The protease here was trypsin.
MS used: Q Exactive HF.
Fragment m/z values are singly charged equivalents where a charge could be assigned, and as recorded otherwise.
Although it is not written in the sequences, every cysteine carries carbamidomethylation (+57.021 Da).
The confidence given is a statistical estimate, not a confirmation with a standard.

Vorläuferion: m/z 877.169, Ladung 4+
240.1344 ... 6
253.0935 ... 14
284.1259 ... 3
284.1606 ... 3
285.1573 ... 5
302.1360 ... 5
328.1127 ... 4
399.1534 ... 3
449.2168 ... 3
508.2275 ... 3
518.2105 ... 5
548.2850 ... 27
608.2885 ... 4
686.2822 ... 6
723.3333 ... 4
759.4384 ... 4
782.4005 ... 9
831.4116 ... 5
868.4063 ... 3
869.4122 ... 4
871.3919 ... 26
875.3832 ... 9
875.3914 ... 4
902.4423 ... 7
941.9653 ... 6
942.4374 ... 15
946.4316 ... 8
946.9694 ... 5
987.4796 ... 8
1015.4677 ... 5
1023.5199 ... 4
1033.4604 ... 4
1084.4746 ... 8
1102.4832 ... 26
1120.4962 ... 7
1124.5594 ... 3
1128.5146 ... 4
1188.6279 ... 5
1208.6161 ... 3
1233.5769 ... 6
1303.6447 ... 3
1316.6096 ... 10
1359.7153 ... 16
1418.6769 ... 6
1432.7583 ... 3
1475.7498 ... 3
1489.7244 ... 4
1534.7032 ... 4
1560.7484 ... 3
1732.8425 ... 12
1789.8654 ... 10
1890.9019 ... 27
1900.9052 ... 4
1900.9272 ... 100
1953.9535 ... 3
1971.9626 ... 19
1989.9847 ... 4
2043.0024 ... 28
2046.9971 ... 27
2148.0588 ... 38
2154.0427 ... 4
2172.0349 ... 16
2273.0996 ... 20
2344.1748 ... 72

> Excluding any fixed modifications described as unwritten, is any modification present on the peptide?
No, none.

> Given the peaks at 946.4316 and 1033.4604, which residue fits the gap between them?
A gap of 87.0288 fits serine (S), residue mass 87.0320.

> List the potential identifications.
DHPVVPDDASSLTEAAPAATAADDKADDKAANLDK (99%)

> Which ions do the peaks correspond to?
y7 (759.44) | y11 (1188.63) | y12 (1303.64) | y13 (1418.68) | y14 (1489.72) | y15 (1560.75) | y16++ (831.41) | y17 (1732.84) | y18++ (902.44) | y19 (1900.93) | y20 (1971.96) | y21 (2043.00) | y22 (2172.03) | y23 (2273.10) | b2 (253.09) | b4 (449.22) | b5 (548.29) | b8 (875.39) | b9 (946.43) | b10 (1033.46) | b11 (1120.50) | b12 (1233.58) | b15 (1534.70) | b27++ (1316.61) | y19-H2O++ (941.97) | y20-H2O (1953.95) | y22-H2O (2154.04) | b10-H2O++ (508.23) | b11-H2O (1102.48) | b12-H2O++ (608.29) | b14-H2O++ (723.33) | int. AAP (240.13) | int. TEA-H2O (284.13) | int. TEA (302.14) | int. PDD (328.11) | int. PDDA (399.15)

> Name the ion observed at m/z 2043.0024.
The m/z 2043.0024 peak is y21, meaning the last 21 residues (AAPAATAADDKADDKAANLDK), charge 1+.